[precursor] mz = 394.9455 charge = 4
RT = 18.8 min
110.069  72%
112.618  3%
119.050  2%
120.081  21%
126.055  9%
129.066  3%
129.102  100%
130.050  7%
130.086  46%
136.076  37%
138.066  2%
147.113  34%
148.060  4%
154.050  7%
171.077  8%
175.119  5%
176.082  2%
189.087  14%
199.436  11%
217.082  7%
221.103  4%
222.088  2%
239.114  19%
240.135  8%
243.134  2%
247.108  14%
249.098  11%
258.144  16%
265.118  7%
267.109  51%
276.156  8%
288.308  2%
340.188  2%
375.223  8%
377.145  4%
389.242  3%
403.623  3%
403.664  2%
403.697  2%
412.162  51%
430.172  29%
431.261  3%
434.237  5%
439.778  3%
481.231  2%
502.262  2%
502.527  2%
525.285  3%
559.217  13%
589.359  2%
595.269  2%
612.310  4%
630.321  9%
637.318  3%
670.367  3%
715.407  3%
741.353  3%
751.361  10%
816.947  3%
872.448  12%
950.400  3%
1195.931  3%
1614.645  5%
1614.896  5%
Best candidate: HEYESKREELEK
Est. probability: 99%
Mods: none
Precursor mass error: -0.0 ppm
Explained intensity: 69%
Backbone bonds with an ion: 6 of 11
Stretches of unproven order: H1-E2, S5-E9
Matched peaks: 110.069 -> H immonium; 129.102 -> y1-18; 130.086 -> y1-17; 136.076 -> Y immonium; 147.113 -> y1; 189.087 -> internal-ES-28; 217.082 -> internal-ES; 239.114 -> a2; 243.134 -> internal-EL; 249.098 -> b2-18; 258.144 -> y2-18; 267.109 -> b2; 276.156 -> y2; 340.188 -> y8^3; 389.242 -> y3; 412.162 -> b3-18; 430.172 -> b3; 559.217 -> b4

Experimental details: Species of origin: Schistosoma mansoni. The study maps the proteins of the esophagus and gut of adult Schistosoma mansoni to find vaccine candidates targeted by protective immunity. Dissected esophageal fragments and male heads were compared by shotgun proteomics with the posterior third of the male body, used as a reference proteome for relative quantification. Conditions of this sample: material: esophageal fragment; time: adult, 45 days after mouse infection. Protease for the digest: trypsin.